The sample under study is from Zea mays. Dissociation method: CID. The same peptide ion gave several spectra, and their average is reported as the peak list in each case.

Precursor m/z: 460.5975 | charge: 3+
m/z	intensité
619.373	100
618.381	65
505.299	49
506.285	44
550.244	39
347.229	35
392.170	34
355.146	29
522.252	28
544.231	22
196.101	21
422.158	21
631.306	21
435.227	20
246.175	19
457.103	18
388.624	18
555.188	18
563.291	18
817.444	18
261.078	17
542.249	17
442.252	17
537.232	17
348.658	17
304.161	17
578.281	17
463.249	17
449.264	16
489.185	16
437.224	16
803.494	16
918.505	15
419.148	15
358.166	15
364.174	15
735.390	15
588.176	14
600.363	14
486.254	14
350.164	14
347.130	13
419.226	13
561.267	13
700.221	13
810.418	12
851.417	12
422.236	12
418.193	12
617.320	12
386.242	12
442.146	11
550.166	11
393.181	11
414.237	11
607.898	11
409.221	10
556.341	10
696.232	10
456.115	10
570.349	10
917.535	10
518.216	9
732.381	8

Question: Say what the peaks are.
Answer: y2 at 246.175 | y3 at 347.229 | y5 at 505.299 | y6 at 618.381 | y9 at 917.535 | b3 at 350.164 | b4 at 463.249 | b5 at 578.281 | y6-H2O at 600.363 | b6-H2O at 631.306

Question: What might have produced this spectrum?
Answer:
1) VSYIDAILGTTVK (99%)

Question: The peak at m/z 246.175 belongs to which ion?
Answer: Peak at m/z 246.175, assigned y2: the last 2 residues (VK), charge 1+.

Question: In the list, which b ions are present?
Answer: b3, b4 and b5.